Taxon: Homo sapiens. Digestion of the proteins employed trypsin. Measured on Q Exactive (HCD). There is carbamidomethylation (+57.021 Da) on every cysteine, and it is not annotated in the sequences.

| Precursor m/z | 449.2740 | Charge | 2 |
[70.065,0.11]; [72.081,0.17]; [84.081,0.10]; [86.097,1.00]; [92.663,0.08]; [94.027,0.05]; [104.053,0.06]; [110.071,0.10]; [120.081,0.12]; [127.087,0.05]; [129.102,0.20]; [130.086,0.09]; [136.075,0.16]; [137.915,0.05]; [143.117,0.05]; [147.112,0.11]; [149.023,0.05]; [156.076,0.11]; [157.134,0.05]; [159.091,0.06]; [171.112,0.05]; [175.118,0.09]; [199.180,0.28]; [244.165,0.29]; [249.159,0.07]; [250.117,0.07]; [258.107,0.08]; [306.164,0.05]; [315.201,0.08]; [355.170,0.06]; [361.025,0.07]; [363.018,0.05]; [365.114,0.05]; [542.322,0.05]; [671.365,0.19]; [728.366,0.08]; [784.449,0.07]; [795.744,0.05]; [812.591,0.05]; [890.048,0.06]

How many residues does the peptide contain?
A total of 8 residues.

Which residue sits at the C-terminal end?
That is lysine (K).

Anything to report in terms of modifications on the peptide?
No, none to report.

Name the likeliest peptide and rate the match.
1. LLEQVAPK (0.99)

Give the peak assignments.
y1+ (147.11), y2+ (244.17), y3+ (315.20), y5+ (542.32), y6+ (671.37), y7+ (784.45), y1-H2O+ (129.10), y1-NH3+ (130.09), a2+ (199.18), VA-CO internal (143.12), VA internal (171.11), EQ internal (258.11), immonium P (70.07), immonium V (72.08), immonium K-NH3 (84.08), immonium L/I (86.10)

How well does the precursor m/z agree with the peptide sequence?
Theory gives m/z 449.2738; the error is then +0.4 ppm.

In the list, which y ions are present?
y1, y2, y3, y5, y6 and y7.

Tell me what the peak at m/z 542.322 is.
The annotation at m/z 542.322 is y5+, which stands for the last 5 residues (QVAPK), charge 1+.

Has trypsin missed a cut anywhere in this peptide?
Missed cleavages: none.